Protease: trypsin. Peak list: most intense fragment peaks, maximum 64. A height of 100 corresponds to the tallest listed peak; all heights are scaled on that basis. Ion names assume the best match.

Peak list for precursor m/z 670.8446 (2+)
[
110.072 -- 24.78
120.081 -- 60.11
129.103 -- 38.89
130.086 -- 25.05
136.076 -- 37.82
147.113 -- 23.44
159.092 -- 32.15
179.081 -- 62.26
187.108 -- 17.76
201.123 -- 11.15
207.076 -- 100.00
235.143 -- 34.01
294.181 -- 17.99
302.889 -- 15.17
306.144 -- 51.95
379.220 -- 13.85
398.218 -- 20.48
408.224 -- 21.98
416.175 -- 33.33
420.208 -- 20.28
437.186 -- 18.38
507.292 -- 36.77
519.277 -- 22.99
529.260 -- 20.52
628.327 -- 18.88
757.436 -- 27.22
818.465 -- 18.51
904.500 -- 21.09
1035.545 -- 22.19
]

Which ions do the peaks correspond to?
y1 = 147.113, y2 = 294.181, y3 = 408.224, y4 = 507.292, y6 = 757.436, y6^2 = 379.220, y7 = 904.500, y8 = 1035.545, b1 = 207.076, b2 = 306.144, b3 = 437.186, y1-H2O = 129.103, y1-NH3 = 130.086, a1 = 179.081, int(FHL) = 398.218, int(MFH) = 416.175, int(MFHL) = 529.260, imm H = 110.072, imm F = 120.081, imm Y = 136.076

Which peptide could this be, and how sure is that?
  [Carbamyl]-YVMFHLVNFK (confidence 90%)